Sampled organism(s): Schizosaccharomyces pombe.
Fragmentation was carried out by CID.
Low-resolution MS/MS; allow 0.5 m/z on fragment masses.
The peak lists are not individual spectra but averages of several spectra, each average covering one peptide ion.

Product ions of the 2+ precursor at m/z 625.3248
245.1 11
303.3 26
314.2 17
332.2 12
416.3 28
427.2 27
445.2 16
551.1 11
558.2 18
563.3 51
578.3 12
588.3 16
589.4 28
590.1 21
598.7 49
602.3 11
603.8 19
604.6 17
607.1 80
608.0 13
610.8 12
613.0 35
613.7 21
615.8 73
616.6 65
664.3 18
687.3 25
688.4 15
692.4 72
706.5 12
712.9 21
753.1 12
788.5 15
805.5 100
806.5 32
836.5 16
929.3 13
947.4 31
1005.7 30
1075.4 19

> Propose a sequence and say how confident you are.
DESILEFLQR (99%)

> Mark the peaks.
y6	805.5
y5	692.4
y4	563.3
y6 iso1	806.5
b8	947.4
y8	1005.7
y3	416.3
b4-H2O	427.2
y2	303.3
b6	687.3
b9	1075.4
b5	558.2
b3-H2O	314.2
b4	445.2
b6 iso1	688.4
y6-NH3	788.5
b3	332.2
b2	245.1

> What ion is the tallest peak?
m/z 805.5 corresponds to y6, i.e. the last 6 residues (LEFLQR), charge 1+.

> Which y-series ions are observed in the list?
y2, y3, y4, y5, y6 and y8.